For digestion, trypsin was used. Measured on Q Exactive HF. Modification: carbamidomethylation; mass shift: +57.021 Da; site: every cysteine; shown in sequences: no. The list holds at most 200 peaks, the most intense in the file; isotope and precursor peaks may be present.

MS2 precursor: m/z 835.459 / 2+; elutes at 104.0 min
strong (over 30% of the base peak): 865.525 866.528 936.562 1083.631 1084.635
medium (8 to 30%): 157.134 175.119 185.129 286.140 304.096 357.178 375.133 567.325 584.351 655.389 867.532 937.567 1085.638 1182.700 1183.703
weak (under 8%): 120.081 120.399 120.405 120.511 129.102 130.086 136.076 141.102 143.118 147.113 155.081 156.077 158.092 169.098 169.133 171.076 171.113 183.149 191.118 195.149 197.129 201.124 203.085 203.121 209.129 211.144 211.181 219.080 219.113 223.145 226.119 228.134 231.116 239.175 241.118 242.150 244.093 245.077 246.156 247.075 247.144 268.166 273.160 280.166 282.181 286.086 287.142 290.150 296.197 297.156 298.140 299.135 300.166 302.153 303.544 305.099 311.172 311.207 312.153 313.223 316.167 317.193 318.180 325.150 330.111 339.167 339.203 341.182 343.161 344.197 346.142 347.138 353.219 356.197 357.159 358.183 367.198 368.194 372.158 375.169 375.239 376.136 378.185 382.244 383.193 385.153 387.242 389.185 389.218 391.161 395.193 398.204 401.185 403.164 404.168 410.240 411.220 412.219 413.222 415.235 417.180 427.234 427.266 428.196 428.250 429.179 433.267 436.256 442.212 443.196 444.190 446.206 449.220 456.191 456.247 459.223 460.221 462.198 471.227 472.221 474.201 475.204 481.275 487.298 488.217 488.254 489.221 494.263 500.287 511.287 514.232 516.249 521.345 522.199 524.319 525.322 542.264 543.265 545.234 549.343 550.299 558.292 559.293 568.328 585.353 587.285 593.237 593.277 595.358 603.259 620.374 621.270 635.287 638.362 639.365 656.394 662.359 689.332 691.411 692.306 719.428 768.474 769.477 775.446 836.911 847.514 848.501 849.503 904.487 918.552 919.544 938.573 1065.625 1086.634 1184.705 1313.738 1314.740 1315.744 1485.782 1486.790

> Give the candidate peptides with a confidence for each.
AIGDMVFAPIAPGLAAR, 0.99

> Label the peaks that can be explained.
175.12 y1, 246.16 y2, 317.19 y3, 487.30 y5, 584.35 y6, 655.39 y7, 768.47 y8, 865.53 y9, 433.27 y9(2+), 936.56 y10, 1083.63 y11, 1182.70 y12, 1313.74 y13, 1485.78 y15, 185.13 b2, 242.15 b3, 357.18 b4, 488.22 b5, 587.29 b6, 158.09 y1-NH3, 300.17 y3-NH3, 567.33 y6-NH3, 638.36 y7-NH3, 848.50 y9-NH3, 919.54 y10-NH3, 339.17 b4-H2O, 157.13 a2, 460.22 a5, 559.29 a6, 141.10 int(AP-CO), 143.12 int(IG-CO), 155.08 int(PG), 169.10 int(AP), 171.11 int(IG), 183.15 int(PI-CO), 191.12 int(FA-CO), 203.12 int(MV-CO), 211.14 int(PI), 219.08 int(DM-CO), 219.11 int(FA), 226.12 int(APG), 231.12 int(MV), 247.08 int(DM), 247.14 int(VF), 268.17 int(PGL), 282.18 int(API), 286.14 int(IGD), 304.10 int(GDM), 316.17 int(FAP), 318.18 int(VFA), 339.20 int(IAPG), 346.14 int(DMV), 353.22 int(APIA), 378.19 int(MVF), 403.16 int(GDMV), 410.24 int(PGLAA), 415.24 int(VFAP), 417.18 int(IGDM), 436.26 int(PIAPG), 449.22 int(MVFA), 549.34 int(PIAPGL), 120.08 F immonium, 287.14 int(IGD)+i, 305.10 int(GDM)+i, 358.18 b4+i, 404.17 int(GDMV)+i, 489.22 b5+i, 568.33 y6-NH3+i, 585.35 y6+i, 639.37 y7-NH3+i, 656.39 y7+i, 769.48 y8+i, 849.50 y9-NH3+i, 866.53 y9+i, 867.53 y9+2i, 937.57 y10+i, 938.57 y10+2i, 1084.64 y11+i, 1085.64 y11+2i, 1086.63 y11+3i, 1183.70 y12+i, 1184.71 y12+2i, 1314.74 y13+i, 1315.74 y13+2i, 1486.79 y15+i